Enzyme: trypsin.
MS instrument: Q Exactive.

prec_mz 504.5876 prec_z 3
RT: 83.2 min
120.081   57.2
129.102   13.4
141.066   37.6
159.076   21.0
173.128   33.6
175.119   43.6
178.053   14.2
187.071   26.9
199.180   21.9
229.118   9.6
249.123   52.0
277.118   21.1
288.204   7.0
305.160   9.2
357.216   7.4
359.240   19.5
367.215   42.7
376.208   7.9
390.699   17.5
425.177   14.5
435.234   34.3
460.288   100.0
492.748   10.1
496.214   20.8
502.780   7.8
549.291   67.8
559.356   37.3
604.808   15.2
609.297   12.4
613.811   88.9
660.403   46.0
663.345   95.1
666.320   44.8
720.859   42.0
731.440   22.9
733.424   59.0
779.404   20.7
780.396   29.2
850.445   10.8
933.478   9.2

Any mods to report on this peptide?
No, nothing to report.

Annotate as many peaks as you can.
y10++ = 663.345 | y9++ = 613.811 | y8++ = 549.291 | Imm-F = 120.081 | y1 = 175.119 | y11++ = 720.859 | y6++ = 435.234 | b2 = 187.071 | a2 = 159.076 | y9-H2O++ = 604.808 | y7++ = 492.748 | int. VE = 229.118 | y2-NH3 = 305.160

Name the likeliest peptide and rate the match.
ADVELDREYVFR - 99%
Probable second peptide in the scan: ASHEAIGLATVTALR, 3+, precursor 503.95. Ions: y2 = 288.204 | y3 = 359.240 | b4 = 425.177 | y4 = 460.288 | b5 = 496.214 | y5 = 559.356 | b6 = 609.297 | y6 = 660.403 | b7 = 666.320 | y7 = 731.440 | b8 = 779.404 | b9 = 850.445